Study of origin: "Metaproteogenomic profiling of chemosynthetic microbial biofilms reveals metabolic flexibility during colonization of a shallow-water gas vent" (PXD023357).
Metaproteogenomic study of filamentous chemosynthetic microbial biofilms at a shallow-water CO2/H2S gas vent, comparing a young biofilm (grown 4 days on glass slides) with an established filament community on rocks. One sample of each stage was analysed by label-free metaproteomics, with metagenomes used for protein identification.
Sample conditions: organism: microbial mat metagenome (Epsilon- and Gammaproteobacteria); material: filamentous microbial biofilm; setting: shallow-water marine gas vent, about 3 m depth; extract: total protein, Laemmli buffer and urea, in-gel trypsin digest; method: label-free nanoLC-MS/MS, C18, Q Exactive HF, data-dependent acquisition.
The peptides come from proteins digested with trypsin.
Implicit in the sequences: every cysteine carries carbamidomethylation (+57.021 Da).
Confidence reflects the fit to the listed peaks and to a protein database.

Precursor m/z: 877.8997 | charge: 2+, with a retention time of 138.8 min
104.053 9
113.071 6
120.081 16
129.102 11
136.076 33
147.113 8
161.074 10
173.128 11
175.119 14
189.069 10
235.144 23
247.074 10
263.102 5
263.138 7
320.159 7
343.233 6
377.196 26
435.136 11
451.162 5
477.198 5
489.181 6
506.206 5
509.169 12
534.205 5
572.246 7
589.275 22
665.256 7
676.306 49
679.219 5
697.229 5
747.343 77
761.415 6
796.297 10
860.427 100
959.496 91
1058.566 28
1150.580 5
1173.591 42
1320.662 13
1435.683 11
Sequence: GMMDFDVVIASPDAMR
Conf.: near certain
Modifications: none; Elemental formula: C74H119N19O24S3; Calculated monoisotopic mass: 1753.7837 Da; Explained intensity: 80%; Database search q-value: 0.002; Precursor neutral mass: 1753.785 Da; Residues whose order the peaks leave open: G1-M2, P12-D13, A14-M15
Marked peaks: 175.119 is y1 | 377.196 is y3 | 589.275 is y5 | 676.306 is y6 | 747.343 is y7 | 860.427 is y8 | 959.496 is y9 | 1058.566 is y10 | 1173.591 is y11 | 1320.662 is y12 | 1435.683 is y13 | 189.069 is b2 | 435.136 is b4 | 697.229 is b6 | 796.297 is b7 | 572.246 is y5-NH3 | 679.219 is b6-H2O | 161.074 is a2 | 247.074 is internal MD | 263.102 is internal DF | 477.198 is internal DFDV | 509.169 is internal MDFD | 104.053 is imm(M) | 120.081 is imm(F)